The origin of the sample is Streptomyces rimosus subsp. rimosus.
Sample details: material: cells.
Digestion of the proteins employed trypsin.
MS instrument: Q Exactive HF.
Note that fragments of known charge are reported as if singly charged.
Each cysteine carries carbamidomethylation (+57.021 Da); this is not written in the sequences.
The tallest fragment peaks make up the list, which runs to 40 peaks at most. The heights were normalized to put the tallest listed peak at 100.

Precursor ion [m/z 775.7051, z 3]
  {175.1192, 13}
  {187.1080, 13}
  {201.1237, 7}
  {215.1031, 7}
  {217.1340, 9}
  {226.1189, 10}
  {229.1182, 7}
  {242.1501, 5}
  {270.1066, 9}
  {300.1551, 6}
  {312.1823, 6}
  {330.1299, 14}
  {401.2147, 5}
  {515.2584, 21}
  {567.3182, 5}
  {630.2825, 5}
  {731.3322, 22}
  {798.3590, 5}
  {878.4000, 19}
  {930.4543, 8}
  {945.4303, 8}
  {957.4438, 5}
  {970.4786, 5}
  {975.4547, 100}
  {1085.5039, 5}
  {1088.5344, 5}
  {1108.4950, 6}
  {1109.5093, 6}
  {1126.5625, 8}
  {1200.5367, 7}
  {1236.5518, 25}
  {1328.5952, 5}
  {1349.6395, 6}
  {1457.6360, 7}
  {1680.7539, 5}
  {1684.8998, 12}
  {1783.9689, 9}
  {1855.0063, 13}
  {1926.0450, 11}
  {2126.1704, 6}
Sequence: DVDLALQLEQDDDAMDLLHR [0.90]
Formula: C97H157N27O37S
Precursor error: -0.8 ppm
Intensity explained: 19%
Bonds covered: 9 of 19
Protein match: Phosphate-specific transport system accessory protein PhoU (SRIMR7_16395, A0ABY3Z0C0)
Residues: 143-162
Organism: Streptomyces rimosus
Measured neutral mass: 2324.093 Da
Order taken from the database: D1-V2, L4-L8, D13-L18
Marked peaks: 175.12: y1; 187.11: a2; 215.10: b2; 312.18: y2; 330.13: b3; 970.48: y8; 1085.50: y9; 1200.54: y10; 1328.60: y11; 1457.64: y12; 1680.75: y14-18
Another precursor seems to contribute: GPDLMFHFYQIPFTDNPER/3 at m/z 775.37, with 270.11: b3; 401.21: y3; 515.26: y4; 630.28: y5; 731.33: y6; 798.36: b7; 878.40: y7; 945.43: b8; 975.45: y8; 1088.53: y9; 1108.50: b9; 1236.55: b10; 1349.64: b11